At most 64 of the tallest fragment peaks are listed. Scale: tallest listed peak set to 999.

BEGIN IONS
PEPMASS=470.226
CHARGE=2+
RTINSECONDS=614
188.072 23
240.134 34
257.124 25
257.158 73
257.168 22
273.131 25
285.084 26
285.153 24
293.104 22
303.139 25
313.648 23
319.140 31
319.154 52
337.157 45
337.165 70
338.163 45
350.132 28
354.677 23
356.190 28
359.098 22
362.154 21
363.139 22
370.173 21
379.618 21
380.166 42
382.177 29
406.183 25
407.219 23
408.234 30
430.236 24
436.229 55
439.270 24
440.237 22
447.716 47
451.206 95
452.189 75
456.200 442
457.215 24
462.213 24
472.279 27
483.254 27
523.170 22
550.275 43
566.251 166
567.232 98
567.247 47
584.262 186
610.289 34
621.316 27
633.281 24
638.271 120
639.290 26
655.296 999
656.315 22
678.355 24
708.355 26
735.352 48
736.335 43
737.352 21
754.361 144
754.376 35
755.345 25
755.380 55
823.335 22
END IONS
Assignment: GGAVAQHNW (prob. 99%)
Molecular formula: C41H58N14O12
Calculated mass: 938.4359 Da
Bond coverage: 6 of 8
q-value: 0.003
Protein match: Sarcosine dehydrogenase, mitochondrial (Sardh, Q99LB7)
Protein's organism: Mus musculus
Order not shown by the fragments: G1-A3
Marked peaks:
| m/z | ion |
|---|---|
| 285.15 | b(4) |
| 319.14 | y(2) |
| 337.17 | int. AQH |
| 356.19 | b(5) |
| 380.17 | int. QHN |
| 436.23 | int. VAQH |
| 451.21 | int. AQHN |
| 456.20 | y(3) |
| 566.25 | y(4)-H2O |
| 567.23 | y(4)-NH3 |
| 584.26 | y(4) |
| 621.32 | b(7) |
| 638.27 | y(5)-NH3 |
| 655.30 | y(5) |
| 735.35 | b(8) |
| 754.36 | y(6) |

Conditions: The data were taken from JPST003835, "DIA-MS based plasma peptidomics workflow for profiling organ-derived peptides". Material from Mus musculus was analysed. The sample: material: plasma; extract: endogenous peptide extract. These are peptides measured without any protease digest. The instrument used was timsTOF HT.